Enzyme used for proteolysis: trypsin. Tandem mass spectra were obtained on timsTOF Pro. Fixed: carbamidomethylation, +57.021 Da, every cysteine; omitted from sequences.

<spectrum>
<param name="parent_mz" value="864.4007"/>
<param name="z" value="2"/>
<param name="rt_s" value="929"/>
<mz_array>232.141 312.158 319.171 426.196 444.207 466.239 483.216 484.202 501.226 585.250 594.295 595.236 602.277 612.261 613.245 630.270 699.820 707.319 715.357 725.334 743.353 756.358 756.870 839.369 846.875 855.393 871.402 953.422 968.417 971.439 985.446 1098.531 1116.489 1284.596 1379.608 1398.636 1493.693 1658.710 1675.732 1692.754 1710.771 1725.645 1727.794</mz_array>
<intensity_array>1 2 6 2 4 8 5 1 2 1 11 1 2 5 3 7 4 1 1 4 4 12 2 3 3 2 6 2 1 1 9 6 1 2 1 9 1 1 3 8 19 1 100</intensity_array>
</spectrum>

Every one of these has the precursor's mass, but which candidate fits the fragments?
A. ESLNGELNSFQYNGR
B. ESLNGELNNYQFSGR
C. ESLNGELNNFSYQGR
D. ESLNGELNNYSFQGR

(B)

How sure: 99%
Peak labels: y2 (232.141), y3 (319.171), y4 (466.239), y5 (594.295), y7 (871.402), y8 (985.446), y9 (1098.531), y11 (1284.596), y12 (1398.636), y12^2 (699.820), y13^2 (756.358), b4 (444.207), b5 (501.226), b6 (630.270), b7 (743.353), b9 (971.439), y8-NH3 (968.417), b3-H2O (312.158), b4-H2O (426.196), b5-H2O (483.216), b5-NH3 (484.202), b6-H2O (612.261), b6-NH3 (613.245), b9-H2O (953.422), b10-H2O (1116.489), a6 (602.277), a7 (715.357), prec-H2O^2 (855.393), prec (1727.794)